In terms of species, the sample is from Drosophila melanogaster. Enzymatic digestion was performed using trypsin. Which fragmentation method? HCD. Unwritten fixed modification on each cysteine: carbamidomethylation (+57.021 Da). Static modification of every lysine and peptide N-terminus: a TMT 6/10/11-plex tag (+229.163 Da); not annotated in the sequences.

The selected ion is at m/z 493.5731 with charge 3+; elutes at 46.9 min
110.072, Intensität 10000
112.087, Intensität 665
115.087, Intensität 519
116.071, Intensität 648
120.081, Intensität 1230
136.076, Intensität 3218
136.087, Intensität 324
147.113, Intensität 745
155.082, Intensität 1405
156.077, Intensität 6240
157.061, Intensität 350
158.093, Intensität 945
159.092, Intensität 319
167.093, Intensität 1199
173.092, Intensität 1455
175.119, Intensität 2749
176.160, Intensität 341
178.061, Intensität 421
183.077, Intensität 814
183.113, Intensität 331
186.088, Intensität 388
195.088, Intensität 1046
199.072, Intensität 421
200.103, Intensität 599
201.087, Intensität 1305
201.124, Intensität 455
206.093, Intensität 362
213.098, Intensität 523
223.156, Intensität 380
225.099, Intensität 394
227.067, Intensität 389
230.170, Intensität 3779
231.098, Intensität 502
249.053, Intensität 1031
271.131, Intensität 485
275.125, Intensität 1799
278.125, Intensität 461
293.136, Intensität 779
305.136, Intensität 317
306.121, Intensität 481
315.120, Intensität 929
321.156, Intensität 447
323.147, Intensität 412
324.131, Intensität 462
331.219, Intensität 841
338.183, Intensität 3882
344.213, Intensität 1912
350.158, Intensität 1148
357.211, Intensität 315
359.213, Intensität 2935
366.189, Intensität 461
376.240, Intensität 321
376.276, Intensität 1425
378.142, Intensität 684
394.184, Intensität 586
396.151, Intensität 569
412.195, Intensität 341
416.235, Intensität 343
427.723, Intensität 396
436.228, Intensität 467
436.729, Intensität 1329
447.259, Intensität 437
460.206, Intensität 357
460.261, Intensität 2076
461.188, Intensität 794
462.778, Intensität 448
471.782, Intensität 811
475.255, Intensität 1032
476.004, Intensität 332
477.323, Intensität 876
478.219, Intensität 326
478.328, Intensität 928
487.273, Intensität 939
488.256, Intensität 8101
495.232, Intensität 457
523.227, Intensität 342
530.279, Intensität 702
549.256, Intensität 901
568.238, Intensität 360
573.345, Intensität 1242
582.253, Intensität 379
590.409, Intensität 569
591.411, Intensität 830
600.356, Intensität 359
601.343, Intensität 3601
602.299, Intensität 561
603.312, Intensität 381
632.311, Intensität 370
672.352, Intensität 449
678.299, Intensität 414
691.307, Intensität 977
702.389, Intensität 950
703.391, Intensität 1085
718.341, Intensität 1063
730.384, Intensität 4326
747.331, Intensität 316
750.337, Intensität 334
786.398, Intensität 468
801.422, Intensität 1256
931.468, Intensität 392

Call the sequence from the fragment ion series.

Neutral precursor mass: 1477.697 Da, from m/z 493.5731 at charge 3+.

Reading from the C-terminal end, the y series starts at water plus a proton (19.018):
y1 156.077: +137.059 = H
y2 293.136: +137.059 = H
y3 350.158: +57.022 = G
y4 478.219: +128.061 = Q
y5 549.256: +71.037 = A
y6 678.299: +129.043 = E
Spacing between the final y ion and MH+: 800.41 = a gap (residues unknown)

b ladder (N-terminus first), start = proton (1.007):
b1 359.213: +358.206 = E with the terminal +229.16
b2 488.256: +129.043 = tentatively E
b3 601.343: +113.087 = L/I
b4 730.384: +129.041 = E
b5 801.422: +71.038 = A

These singly charged ions give only part of the sequence: E[129.043 Da]LEAEAQGHH. Mass does not tell L from I, so L stands for either.

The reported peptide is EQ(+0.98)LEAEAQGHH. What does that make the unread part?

Gap 129.043 -> Q(+0.98) (129.043)
Its calculated mass is 1477.700 Da, and the precursor gives 1477.697.

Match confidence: 0.99
Peak annotations: {"110.072": "immonium H", "156.077": "y1+", "158.093": "QG-CO internal", "167.093": "GH-CO internal", "173.092": "EA-CO internal", "183.077": "EA-H2O internal", "186.088": "QG internal", "195.088": "GH internal", "200.103": "AQ internal", "201.087": "EA internal", "230.170": "cleaved tag", "231.098": "y4-NH3++", "275.125": "y2-H2O+", "293.136": "y2+", "323.147": "QGH internal", "331.219": "a1+", "350.158": "y3+", "359.213": "b1+", "394.184": "AQGH internal", "460.206": "y4-H2O+", "460.261": "a2+", "461.188": "y4-NH3+", "478.219": "y4+", "488.256": "b2+", "549.256": "y5+", "573.345": "a3+", "601.343": "b3+", "678.299": "y6+", "702.389": "a4+", "730.384": "b4+", "801.422": "b5+"}